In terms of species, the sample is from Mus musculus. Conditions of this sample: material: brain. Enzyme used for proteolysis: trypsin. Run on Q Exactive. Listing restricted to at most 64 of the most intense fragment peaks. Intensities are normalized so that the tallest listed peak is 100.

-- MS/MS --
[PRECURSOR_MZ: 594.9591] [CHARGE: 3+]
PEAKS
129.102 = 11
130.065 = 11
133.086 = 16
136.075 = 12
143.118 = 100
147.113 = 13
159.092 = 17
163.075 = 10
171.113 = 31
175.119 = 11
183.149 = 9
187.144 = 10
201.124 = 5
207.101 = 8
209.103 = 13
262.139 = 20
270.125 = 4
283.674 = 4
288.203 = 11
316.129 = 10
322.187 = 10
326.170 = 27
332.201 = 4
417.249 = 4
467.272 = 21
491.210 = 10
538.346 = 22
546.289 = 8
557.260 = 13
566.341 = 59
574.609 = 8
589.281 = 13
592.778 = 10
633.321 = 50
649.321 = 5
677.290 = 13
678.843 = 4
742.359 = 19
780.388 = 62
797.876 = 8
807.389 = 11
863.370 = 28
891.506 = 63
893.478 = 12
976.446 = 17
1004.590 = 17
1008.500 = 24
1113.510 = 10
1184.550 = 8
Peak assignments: 129.102 = y1-18 | 143.118 = a2 | 147.113 = y1 | 159.092 = imm(W) | 171.113 = b2 | 262.139 = y2 | 322.187 = LAH internal | 491.210 = y4 | 557.260 = y8^2+ | 589.281 = prec-17^3+ | 592.778 = y9^2+ | 649.321 = y10^2+ | 677.290 = y5 | 742.359 = y11^2+ | 797.876 = y12-18^2+ | 863.370 = y6 | 976.446 = y7 | 1113.510 = y8 | 1184.550 = y9
Best match: GLEWLAHIWWNDDK 99%
Modifications: none
Precursor mass error: +1.6 ppm
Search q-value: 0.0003
Order taken from the database: G1-L2, N11-D12